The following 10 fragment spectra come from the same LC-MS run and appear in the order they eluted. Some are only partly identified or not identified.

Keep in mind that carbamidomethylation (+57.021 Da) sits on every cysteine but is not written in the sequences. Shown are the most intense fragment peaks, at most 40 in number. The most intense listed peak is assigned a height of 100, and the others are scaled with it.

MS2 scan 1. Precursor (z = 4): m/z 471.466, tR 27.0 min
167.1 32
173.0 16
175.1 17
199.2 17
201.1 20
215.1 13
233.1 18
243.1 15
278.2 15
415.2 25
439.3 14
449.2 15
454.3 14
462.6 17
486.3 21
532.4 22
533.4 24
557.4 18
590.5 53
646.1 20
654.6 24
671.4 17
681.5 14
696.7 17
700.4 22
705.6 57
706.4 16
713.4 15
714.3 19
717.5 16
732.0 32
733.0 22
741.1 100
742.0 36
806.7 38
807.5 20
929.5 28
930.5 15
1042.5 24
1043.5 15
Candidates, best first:
1. AAEMATEHLEENAAHMK, probability 0.99
Share of listed intensity explained: 51%; Cleavages seen: 11 of 16; Order not shown by the fragments: A1-E3, T6-E7, M16-K17
Explained peaks:
278.2 → y2+
415.2 → y3+
486.3 → y4+
557.4 → y5+
671.4 → y6+
929.5 → y8+
1042.5 → y9+
590.5 → y10++
705.6 → y12++
741.1 → y13++
806.7 → y14++
732.0 → y13-H2O++
533.4 → b10-H2O++
930.5 → y8+ isotope
1043.5 → y9+ isotope

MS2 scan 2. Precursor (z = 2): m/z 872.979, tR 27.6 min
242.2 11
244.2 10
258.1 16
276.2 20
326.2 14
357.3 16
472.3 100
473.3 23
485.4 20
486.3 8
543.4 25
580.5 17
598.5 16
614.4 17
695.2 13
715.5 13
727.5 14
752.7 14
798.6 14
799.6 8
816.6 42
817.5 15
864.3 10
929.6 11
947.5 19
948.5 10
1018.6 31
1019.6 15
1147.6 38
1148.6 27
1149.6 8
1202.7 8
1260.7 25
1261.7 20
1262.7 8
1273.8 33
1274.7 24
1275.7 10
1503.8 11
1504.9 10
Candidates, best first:
1. IKDKLEAMTTAAPVEK, probability 0.99
Share of listed intensity explained: 93%; Cleavages seen: 12 of 15; Order not shown by the fragments: I1-K2, P13-V14, E15-K16
Explained peaks:
276.2 → y2+
472.3 → y4+
543.4 → y5+
614.4 → y6+
715.5 → y7+
816.6 → y8+
947.5 → y9+
1018.6 → y10+
1147.6 → y11+
1260.7 → y12+
695.2 → y13++
1503.8 → y14+
752.7 → y14++
242.2 → b2+
357.3 → b3+
485.4 → b4+
598.5 → b5+
727.5 → b6+
798.6 → b7+
929.6 → b8+
1202.7 → b11+
1273.8 → b12+
258.1 → y2-H2O+
580.5 → b5-H2O+
864.3 → parent-H2O++
473.3 → y4+ isotope
486.3 → b4+ isotope
799.6 → b7+ isotope
817.5 → y8+ isotope
948.5 → y9+ isotope
1019.6 → y10+ isotope
1148.6 → y11+ isotope
1261.7 → y12+ isotope
1274.7 → b12+ isotope
1504.9 → y14+ isotope

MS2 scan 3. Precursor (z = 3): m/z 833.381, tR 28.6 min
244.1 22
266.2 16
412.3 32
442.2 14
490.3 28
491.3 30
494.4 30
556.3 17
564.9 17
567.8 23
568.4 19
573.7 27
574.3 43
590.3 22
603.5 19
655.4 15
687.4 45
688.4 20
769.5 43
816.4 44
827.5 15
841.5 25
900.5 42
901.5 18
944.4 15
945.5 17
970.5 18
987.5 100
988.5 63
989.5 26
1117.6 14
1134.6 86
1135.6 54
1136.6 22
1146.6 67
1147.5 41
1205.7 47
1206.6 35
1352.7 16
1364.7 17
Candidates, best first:
1. SNDKEIEQSDFAFSMNNEHKK, probability 0.99
Share of listed intensity explained: 83%; Cleavages seen: 13 of 20; Order not shown by the fragments: S1-E5, N17-E18, H19-K21
Explained peaks:
412.3 → y3+
655.4 → y5+
769.5 → y6+
900.5 → y7+
987.5 → y8+
494.4 → y8++
1134.6 → y9+
567.8 → y9++
1205.7 → y10+
603.5 → y10++
1352.7 → y11+
490.3 → y12+++
574.3 → b5+
687.4 → b6+
816.4 → b7+
944.4 → b8+
1146.6 → b10+
573.7 → b10++
1364.7 → b12+
1117.6 → y9-NH3+
556.3 → b5-H2O+
564.9 → b10-H2O++
970.5 → y8-NH3+ or b17-H2O++
827.5 → parent-H2O+++
688.4 → b6+ isotope
901.5 → y7+ isotope
988.5 → y8+ isotope
1135.6 → y9+ isotope
1147.5 → b10+ isotope
1206.6 → y10+ isotope

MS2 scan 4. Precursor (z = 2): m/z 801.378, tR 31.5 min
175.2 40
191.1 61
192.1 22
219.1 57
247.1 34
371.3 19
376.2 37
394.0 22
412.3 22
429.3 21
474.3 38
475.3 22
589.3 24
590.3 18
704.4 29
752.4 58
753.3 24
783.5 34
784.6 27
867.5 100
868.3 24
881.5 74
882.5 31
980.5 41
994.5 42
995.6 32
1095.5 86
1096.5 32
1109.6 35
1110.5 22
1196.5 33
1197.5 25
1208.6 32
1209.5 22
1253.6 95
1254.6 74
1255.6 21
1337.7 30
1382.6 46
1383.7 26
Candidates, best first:
1. YTEIDIYNDAQTR, probability 0.99
Share of listed intensity explained: 44%; Cleavages seen: 9 of 12; Order not shown by the fragments: Y1-T2, A10-T12
Explained peaks:
175.2 → y1+
475.3 → y4+
590.3 → y5+
704.4 → y6+
867.5 → y7+
980.5 → y8+
1095.5 → y9+
1208.6 → y10+
1337.7 → y11+
394.0 → b3+
247.1 → b2-H2O+
376.2 → b3-H2O+
994.5 → b8-H2O+
1109.6 → b9-H2O+
868.3 → y7+ isotope
995.6 → b8-H2O+ isotope
1096.5 → y9+ isotope
1209.5 → y10+ isotope

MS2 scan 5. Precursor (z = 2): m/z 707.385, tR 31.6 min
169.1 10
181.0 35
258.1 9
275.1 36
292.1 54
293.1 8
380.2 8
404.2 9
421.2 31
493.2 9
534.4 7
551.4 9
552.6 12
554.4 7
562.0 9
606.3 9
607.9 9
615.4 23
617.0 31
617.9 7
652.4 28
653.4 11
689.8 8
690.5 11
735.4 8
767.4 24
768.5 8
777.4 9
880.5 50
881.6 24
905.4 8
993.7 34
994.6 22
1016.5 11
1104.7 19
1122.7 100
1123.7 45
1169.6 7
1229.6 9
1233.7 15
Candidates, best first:
1. YQEILDTYIKK, probability 0.99
Share of listed intensity explained: 71%; Cleavages seen: 6 of 10; Order not shown by the fragments: Y1-Q2, Y8-K11
Explained peaks:
551.4 → y4+
652.4 → y5+
767.4 → y6+
880.5 → y7+
993.7 → y8+
1122.7 → y9+
562.0 → y9++
292.1 → b2+
421.2 → b3+
1104.7 → y9-H2O+
1233.7 → y10-NH3+
617.0 → y10-H2O++
404.2 → b3-NH3+
275.1 → y2+ or b2-NH3+
653.4 → y5+ isotope
768.5 → y6+ isotope
881.6 → y7+ isotope
994.6 → y8+ isotope
1123.7 → y9+ isotope

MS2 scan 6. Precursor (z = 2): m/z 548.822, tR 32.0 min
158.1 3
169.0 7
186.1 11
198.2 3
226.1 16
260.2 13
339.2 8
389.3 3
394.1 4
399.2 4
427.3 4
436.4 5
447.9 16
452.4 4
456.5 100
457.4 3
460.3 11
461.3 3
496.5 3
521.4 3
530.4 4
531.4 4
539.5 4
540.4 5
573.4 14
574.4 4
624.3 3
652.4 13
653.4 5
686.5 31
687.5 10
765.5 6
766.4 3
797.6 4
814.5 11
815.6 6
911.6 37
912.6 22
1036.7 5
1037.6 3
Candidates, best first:
1. ANPQLIAEIK, probability 0.99
Share of listed intensity explained: 70%; Cleavages seen: 7 of 9; Order not shown by the fragments: A1-N2, I9-K10
Explained peaks:
260.2 → y2+
389.3 → y3+
460.3 → y4+
573.4 → y5+
686.5 → y6+
814.5 → y7+
911.6 → y8+
456.5 → y8++
186.1 → b2+
797.6 → y7-NH3+
169.0 → b2-NH3+
394.1 → b4-NH3+
158.1 → a2+
461.3 → y4+ isotope
574.4 → y5+ isotope
687.5 → y6+ isotope
815.6 → y7+ isotope
912.6 → y8+ isotope

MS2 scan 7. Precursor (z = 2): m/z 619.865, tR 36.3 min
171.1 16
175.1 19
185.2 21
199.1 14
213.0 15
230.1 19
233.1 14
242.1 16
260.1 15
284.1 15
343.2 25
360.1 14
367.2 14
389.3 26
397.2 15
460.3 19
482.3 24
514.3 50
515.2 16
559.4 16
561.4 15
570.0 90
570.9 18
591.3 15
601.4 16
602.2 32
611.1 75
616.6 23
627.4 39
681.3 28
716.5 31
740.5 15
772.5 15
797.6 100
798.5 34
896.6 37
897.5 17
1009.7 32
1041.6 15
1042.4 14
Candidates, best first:
1. QTLVGLLGGQPR, probability 0.99
Share of listed intensity explained: 49%; Cleavages seen: 7 of 11; Order not shown by the fragments: Q1-T2, G8-P11
Explained peaks:
175.1 → y1+
514.3 → y5+
627.4 → y6+
740.5 → y7+
797.6 → y8+
896.6 → y9+
1009.7 → y10+
230.1 → b2+
343.2 → b3+
213.0 → b2-NH3+
482.3 → b5-NH3+
611.1 → parent-H2O++
515.2 → y5+ isotope
798.5 → y8+ isotope
897.5 → y9+ isotope

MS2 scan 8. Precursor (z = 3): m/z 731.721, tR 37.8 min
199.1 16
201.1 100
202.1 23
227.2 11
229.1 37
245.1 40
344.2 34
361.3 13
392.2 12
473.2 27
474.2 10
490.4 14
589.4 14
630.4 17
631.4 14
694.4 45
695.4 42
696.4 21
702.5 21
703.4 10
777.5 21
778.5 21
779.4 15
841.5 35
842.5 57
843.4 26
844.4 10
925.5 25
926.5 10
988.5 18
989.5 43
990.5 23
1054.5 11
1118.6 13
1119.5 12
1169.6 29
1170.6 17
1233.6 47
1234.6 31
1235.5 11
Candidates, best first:
1. LLIAMKEEDFDSVINTNLK, probability 0.60
Explained peaks:
589.4 → y5+
702.5 → y6+
694.4 → y18+++
227.2 → b2+
199.1 → a2+
703.4 → y6+ isotope

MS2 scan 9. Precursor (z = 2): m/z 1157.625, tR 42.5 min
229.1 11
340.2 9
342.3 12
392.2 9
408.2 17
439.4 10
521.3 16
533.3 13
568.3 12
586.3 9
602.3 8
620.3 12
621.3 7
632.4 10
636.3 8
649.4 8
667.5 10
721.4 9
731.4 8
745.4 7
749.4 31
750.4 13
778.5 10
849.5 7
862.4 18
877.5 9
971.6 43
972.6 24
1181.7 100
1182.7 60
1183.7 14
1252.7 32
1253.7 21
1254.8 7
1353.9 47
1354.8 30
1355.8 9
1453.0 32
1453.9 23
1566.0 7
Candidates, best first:
1. EVIYDEIVTAPIPEIVEVGTK, probability 0.99
Share of listed intensity explained: 77%; Cleavages seen: 12 of 20; Order not shown by the fragments: E1-V2, Y4-D5, P11-I12, P13-E14, E17-K21
Explained peaks:
533.3 → y5+
632.4 → y6+
745.4 → y7+
971.6 → y9+
1181.7 → y11+
1252.7 → y12+
1353.9 → y13+
1453.0 → y14+
1566.0 → y15+
229.1 → b2+
342.3 → b3+
620.3 → b5+
749.4 → b6+
862.4 → b7+
602.3 → b5-H2O+
731.4 → b6-H2O+
721.4 → a6+
750.4 → b6+ isotope
972.6 → y9+ isotope
1182.7 → y11+ isotope
1253.7 → y12+ isotope
1354.8 → y13+ isotope
1453.9 → y14+ isotope

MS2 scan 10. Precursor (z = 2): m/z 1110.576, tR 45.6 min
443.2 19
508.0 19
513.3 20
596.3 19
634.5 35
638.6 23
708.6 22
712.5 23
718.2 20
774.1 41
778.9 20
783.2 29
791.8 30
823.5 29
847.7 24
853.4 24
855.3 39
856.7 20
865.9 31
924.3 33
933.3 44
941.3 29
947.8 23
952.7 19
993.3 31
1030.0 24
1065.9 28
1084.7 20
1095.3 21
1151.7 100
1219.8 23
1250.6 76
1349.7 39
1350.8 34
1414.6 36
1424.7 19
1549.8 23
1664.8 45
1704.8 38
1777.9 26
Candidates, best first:
1. IESILDSIVVSMNSVESQAAK, probability 0.90
Share of listed intensity explained: 35%; Cleavages seen: 7 of 20; Order not shown by the fragments: I1-I4, S7-I8, S11-M12, N13-K21
Explained peaks:
933.3 → y9+
1151.7 → y11+
1250.6 → y12+
1349.7 → y13+
1549.8 → y15+
1664.8 → y16+
1777.9 → y17+
443.2 → b4+
853.4 → b8-H2O+
1350.8 → y13+ isotope

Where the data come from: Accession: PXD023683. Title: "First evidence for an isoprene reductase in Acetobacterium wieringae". Pooled cell aggregates bead-beaten, 30 kDa filter washed, FASP with DTT/iodoacetamide and trypsin; nanoLC C18 30 min gradient, Orbitrap Fusion Lumos positive ESI data-dependent acquisition, label-free. Experimental condition: organism: enrichment culture (Acetobacterium wieringae and Comamonas sp.); material: cells; medium: H2/bicarbonate minimal medium; treatment: isoprene; time: 10 days. Proteins were subjected to digestion with trypsin. Instrument and fragmentation method: Orbitrap Fusion Lumos, HCD. Low-resolution MS/MS; allow 0.5 m/z on fragment masses.